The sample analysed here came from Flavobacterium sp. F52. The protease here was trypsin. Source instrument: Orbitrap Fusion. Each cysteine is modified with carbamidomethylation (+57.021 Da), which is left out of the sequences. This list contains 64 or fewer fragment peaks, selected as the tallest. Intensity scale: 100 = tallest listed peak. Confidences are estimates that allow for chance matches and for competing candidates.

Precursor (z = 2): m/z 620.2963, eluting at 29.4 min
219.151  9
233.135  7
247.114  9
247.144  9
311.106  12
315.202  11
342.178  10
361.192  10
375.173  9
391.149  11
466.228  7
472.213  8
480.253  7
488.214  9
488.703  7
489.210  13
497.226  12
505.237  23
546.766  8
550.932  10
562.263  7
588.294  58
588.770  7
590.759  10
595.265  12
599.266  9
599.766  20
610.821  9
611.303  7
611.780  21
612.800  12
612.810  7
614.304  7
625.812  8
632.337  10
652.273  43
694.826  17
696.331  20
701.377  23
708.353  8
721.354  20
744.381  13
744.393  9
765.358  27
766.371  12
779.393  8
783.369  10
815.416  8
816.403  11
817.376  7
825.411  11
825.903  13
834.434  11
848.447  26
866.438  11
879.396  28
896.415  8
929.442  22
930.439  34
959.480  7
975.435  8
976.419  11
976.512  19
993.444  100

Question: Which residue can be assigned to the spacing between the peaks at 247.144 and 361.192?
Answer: Gap of 114.048 observed, consistent with residue mass 114.043 for asparagine (N).

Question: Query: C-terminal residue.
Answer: Lysine, written K.

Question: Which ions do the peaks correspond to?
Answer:
y4	505.237
y5 +M(+15.99)	652.273
y6 +L	765.358
y7 +N	879.396
y8 +N	993.444
y8^2+	497.226
y9^2+ +V	546.766
b2 +FV	247.144
b3 +N	361.192
y4-NH3	488.214
y8-CH4SO	929.442
y8-H2O	975.435
y8-NH3	976.419
a2	219.151
parent-CH4SO^2+	588.294
parent-NH3^2+	611.780
int NNL	342.178
int NNLM(+15.99)	489.210

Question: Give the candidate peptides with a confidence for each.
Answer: FVNNLM(+15.99)WDGK - secure, 99%

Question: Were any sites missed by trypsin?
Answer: No site was missed.

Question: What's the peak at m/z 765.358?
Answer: Peak at m/z 765.358, assigned y6: the last 6 residues (LMWDGK), charge 1+.

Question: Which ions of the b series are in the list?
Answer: b2 and b3.